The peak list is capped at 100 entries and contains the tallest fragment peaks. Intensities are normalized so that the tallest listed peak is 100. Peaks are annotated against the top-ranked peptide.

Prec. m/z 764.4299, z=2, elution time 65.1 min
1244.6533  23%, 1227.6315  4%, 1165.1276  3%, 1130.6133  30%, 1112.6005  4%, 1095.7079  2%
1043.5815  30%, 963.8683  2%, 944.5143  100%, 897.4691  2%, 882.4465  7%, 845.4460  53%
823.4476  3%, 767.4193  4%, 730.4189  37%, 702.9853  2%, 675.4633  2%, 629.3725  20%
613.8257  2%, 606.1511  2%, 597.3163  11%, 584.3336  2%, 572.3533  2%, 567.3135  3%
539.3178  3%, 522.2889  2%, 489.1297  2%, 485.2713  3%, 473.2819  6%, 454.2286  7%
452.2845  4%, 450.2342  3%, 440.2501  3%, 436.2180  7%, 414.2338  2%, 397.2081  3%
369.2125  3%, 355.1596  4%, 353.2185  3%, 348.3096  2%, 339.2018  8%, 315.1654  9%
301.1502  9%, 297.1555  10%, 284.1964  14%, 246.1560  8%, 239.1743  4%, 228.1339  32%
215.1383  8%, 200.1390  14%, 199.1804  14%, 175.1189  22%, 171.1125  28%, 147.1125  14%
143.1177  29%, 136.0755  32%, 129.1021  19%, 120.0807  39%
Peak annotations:
* 175.12 = y1 +R
* 246.16 = y2 +A
* 473.28 = y4 +NL
* 572.35 = y5 +V
* 629.37 = y6 +G
* 730.42 = y7 +T
* 845.45 = y8 +D
* 944.51 = y9 +V
* 1043.58 = y10 +V
* 1130.61 = y11 +S
* 1244.65 = y12 +N
* 171.11 = b2 +GL
* 284.20 = b3 +L
* 485.27 = b5 +NS
* 584.33 = b6 +V
* 1112.60 = y11-18
* 1227.63 = y12-17
* 613.83 = y12-18^2
* 567.31 = b6-17
* 882.45 = b9-17
* 143.12 = a2
* 200.14 = LN-28 internal
* 228.13 = LN internal
* 297.16 = LNS-18 internal
* 301.15 = NSV internal
* 315.17 = LNS internal
* 414.23 = LNSV internal
Sequence: GLLNSVVDTGVNLAR
Confidence in the match: 99%
Intensity explained: 70%; Bonds covered: 12 of 14; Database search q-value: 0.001; Residues the ladder does not order: G1-L2, N12-L13

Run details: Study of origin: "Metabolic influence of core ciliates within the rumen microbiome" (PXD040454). The specimen is from Capra hircus. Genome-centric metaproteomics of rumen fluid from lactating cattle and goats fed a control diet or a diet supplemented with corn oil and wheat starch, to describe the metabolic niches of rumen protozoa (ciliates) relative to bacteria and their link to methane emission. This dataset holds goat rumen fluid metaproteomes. The sample: material: rumen fluid. Cleavage enzyme: trypsin. The data come from Q Exactive HF.